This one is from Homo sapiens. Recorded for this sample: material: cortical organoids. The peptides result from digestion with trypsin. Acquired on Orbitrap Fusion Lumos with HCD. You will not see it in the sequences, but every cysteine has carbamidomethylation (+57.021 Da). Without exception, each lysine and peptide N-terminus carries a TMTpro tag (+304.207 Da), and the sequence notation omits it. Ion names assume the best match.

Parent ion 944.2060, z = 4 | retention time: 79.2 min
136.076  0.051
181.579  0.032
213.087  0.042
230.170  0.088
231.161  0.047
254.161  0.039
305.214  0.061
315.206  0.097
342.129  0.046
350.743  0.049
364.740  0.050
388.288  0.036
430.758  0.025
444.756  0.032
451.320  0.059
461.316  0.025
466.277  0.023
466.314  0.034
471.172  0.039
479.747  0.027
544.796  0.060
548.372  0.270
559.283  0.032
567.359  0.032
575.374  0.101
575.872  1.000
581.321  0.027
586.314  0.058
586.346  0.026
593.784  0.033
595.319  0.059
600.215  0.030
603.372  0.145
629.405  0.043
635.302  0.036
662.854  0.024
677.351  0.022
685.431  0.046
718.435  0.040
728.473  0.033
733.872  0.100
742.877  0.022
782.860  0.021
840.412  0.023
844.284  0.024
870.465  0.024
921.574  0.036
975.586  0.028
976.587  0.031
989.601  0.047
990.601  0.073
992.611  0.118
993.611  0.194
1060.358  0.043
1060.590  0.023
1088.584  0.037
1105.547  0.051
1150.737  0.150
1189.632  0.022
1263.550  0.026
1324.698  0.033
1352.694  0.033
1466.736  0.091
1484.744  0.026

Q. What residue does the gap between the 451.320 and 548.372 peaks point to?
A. The gap is 97.052, which matches proline (P), residue mass 97.053.

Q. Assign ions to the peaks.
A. 136.076 -> imm. Y | 213.087 -> int(PD) | 231.161 -> b1++ | 254.161 -> int(PR) | 305.214 -> intact tag | 315.206 -> b3-H3PO4++ | 342.129 -> int(PDE) | 364.740 -> b4-H3PO4++ | 444.756 -> b5-H3PO4++ | 451.320 -> y1 | 461.316 -> b1 | 466.314 -> int(PRVI) | 471.172 -> int(PDEE) | 544.796 -> b7-H3PO4++ | 548.372 -> y2 | 567.359 -> y7-NH3++ | 575.872 -> y7++ | 593.784 -> b7++ | 595.319 -> b8-H3PO4++ | 600.215 -> int(PDEEE) | 603.372 -> int(PRVIH) | 629.405 -> b3-H3PO4 | 635.302 -> b8-H2O++ | 685.431 -> y3 | 728.473 -> b4-H3PO4 | 733.872 -> b10-H3PO4++ | 782.860 -> b10++ | 870.465 -> y12++ | 1088.584 -> b7-H3PO4 | 1105.547 -> y16++ | 1150.737 -> y7 | 1189.632 -> b8-H3PO4 | 1263.550 -> b19-H3PO4++ | 1352.694 -> b9-H3PO4 | 1466.736 -> b10-H3PO4

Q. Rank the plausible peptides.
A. RVS(ph)VCAETYNPDEEEEDTDPRVIHPK (confidence 0.99)